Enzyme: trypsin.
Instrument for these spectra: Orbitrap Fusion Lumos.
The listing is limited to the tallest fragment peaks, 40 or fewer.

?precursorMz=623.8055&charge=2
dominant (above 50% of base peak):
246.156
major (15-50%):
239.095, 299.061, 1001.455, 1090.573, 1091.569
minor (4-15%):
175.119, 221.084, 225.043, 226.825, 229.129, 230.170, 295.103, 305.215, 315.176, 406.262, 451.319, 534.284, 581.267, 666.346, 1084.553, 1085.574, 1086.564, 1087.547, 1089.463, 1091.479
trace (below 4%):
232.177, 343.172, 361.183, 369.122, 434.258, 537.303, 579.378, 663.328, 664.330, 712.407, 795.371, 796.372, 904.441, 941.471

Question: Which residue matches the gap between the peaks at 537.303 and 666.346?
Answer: Difference 129.043, in line with glutamate (E) (residue mass 129.043).

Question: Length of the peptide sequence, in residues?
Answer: Its length is 8 residues.

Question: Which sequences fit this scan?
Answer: [TMTpro]-TMEYGN[Deamidated]AR
Certainty: 0.99

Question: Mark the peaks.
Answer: y2 (246.156); b6 (1001.455); b3 (666.346); y1 (175.119); y5 (581.267); b1 (406.262); y2-NH3 (229.129); cleaved tag (305.215); y3-H2O (343.172); b2 (537.303); y3 (361.183)

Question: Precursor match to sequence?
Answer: A theoretical m/z of 623.8065 puts the error at -1.6 ppm.

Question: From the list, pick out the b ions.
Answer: b1, b2, b3 and b6.